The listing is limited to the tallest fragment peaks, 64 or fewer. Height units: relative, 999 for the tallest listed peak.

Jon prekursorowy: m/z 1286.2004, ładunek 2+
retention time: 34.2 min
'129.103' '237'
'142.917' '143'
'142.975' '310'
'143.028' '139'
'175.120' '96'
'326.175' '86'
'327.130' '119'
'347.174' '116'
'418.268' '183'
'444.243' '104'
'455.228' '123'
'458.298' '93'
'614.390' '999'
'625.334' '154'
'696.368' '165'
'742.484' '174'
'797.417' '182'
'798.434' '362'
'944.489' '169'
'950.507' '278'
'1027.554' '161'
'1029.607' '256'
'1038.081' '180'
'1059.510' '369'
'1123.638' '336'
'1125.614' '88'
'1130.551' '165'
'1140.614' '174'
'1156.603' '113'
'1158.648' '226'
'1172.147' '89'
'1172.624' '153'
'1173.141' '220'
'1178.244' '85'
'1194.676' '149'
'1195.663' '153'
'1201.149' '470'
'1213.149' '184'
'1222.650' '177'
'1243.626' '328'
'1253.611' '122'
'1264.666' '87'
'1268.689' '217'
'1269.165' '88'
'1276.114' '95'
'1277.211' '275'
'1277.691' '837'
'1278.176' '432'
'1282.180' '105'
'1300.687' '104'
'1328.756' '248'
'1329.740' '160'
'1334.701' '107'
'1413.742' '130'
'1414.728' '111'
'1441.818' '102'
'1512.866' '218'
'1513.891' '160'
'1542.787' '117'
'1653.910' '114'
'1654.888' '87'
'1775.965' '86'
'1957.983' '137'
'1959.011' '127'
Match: GIGPGDKATFDALGIEWTKPVGTIK, 99%
Calculated monoisotopic mass: 2570.3744 Da | Error: +4.6 ppm | Cleavages seen: 17 of 24 | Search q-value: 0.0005 | Species: Methanococcus maripaludis | Neutral mass: 2570.386 Da
Peak assignments:
'129.103' '237' y1-H2O
'142.917' '143' none
'142.975' '310' none
'143.028' '139' none
'175.120' '96' none
'326.175' '86' none
'327.130' '119' int. GPGD
'347.174' '116' none
'418.268' '183' y4
'444.243' '104' none
'455.228' '123' none
'458.298' '93' none
'614.390' '999' y6
'625.334' '154' b7
'696.368' '165' b8
'742.484' '174' y7
'797.417' '182' b9
'798.434' '362' none
'944.489' '169' b10
'950.507' '278' none
'1027.554' '161' none
'1029.607' '256' y9
'1038.081' '180' y19++
'1059.510' '369' b11
'1123.638' '336' none
'1125.614' '88' none
'1130.551' '165' b12
'1140.614' '174' none
'1156.603' '113' b23++
'1158.648' '226' y10
'1172.147' '89' none
'1172.624' '153' y22++
'1173.141' '220' none
'1178.244' '85' none
'1194.676' '149' none
'1195.663' '153' none
'1201.149' '470' y23++
'1213.149' '184' b24++
'1222.650' '177' none
'1243.626' '328' b13
'1253.611' '122' none
'1264.666' '87' none
'1268.689' '217' none
'1269.165' '88' none
'1276.114' '95' none
'1277.211' '275' precursor-H2O++
'1277.691' '837' precursor-NH3++
'1278.176' '432' none
'1282.180' '105' none
'1300.687' '104' none
'1328.756' '248' y12
'1329.740' '160' none
'1334.701' '107' none
'1413.742' '130' b15
'1414.728' '111' none
'1441.818' '102' y13
'1512.866' '218' y14
'1513.891' '160' none
'1542.787' '117' b16
'1653.910' '114' none
'1654.888' '87' none
'1775.965' '86' none
'1957.983' '137' b19
'1959.011' '127' none

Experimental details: The study's record names Nitratidesulfovibrio vulgaris str. Hildenborough and Methanococcus maripaludis S2. Digested with trypsin. Note that the data were acquired on Orbitrap Exploris 480 with HCD fragmentation.